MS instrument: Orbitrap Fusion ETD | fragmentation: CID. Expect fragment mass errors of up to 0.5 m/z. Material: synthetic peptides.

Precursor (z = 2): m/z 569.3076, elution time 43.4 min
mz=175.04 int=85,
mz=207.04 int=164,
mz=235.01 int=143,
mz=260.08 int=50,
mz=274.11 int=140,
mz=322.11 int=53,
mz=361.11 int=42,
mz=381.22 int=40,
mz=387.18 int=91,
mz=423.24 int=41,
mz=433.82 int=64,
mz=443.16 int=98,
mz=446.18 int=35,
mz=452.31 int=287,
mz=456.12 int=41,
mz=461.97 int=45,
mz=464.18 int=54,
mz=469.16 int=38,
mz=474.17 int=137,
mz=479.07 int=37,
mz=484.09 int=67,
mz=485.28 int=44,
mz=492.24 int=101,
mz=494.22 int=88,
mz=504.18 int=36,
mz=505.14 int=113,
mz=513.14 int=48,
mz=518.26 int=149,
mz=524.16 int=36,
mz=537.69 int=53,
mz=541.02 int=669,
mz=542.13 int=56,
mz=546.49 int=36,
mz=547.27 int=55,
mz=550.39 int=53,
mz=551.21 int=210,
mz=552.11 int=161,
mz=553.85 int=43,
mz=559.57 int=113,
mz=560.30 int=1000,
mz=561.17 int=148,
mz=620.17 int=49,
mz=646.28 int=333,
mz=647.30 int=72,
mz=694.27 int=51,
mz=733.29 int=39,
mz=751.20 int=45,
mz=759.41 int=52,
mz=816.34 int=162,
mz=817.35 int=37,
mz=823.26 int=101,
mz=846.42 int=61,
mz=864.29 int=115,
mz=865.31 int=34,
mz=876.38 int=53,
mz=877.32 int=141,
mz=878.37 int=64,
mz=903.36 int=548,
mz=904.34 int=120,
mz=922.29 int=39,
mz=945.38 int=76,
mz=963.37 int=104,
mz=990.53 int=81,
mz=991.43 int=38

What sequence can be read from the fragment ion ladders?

At charge 2+, a precursor m/z of 569.3076 gives a neutral mass of 1136.601 Da.

Here is the y series, read from the C-terminus and starting from water plus a proton (19.018):
y1 175.04: +156.02 = R
y2 274.11: +99.07 = V
y3 387.18: +113.07 = L/I
y4 518.26: +131.08 = M
y5 646.28: +128.02 = K/Q
y6 759.41: +113.13 = L/I
y7 816.34: +56.93 = G
y8 903.36: +87.02 = S
Remainder from the last y ion to MH+: 234.25 = a gap, perhaps A + Y, or F + S, or H + P, or M(+15.99) + S

Stepping through the b ions from the N-terminus, beginning from a proton (1.007):
b2 235.01: +234.00 = a gap, perhaps A + Y, or F + S, or H + P, or M(+15.99) + S
b3 322.11: +87.10 = S
b5 492.24: +170.13 = a gap, perhaps A + V, or G + L/I
b6 620.17: +127.93 = K/Q
b7 751.20: +131.03 = M
b8 864.29: +113.09 = L/I
b9 963.37: +99.08 = V
The last b ion falls 156.23 short of MH+ minus water, which corresponds to R

These steps get as far as (234.00 Da)SGL(K/Q)MLVR, leaving the gaps open. Mass does not tell L from I, so L stands for either.

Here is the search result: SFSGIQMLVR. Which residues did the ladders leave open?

Gap 234.00 -> SF (234.100)
Calculated mass 1136.601 Da; observed 1136.601 Da.

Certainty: very high, 99%
Ion assignments: y1+ (175.04) | a2+ (207.04) | b2+ (235.01) | y2+ (274.11) | b3+ (322.11) | b4-H2O+ (361.11) | y3+ (387.18) | y8-H2O++ (443.16) | y8++ (452.31) | a5+ (464.18) | b5-H2O+ (474.17) | b5+ (492.24) | y4+ (518.26) | parent-H2O++ (560.30) | b6+ (620.17) | y5+ (646.28) | y5+ iso1 (647.30) | b7-H2O+ (733.29) | b7+ (751.20) | y6+ (759.41) | y7+ (816.34) | y7+ iso1 (817.35) | b8-H2O+ (846.42) | b8+ (864.29) | b8+ iso1 (865.31) | y8+ (903.36) | y8+ iso1 (904.34) | b9-H2O+ (945.38) | b9+ (963.37)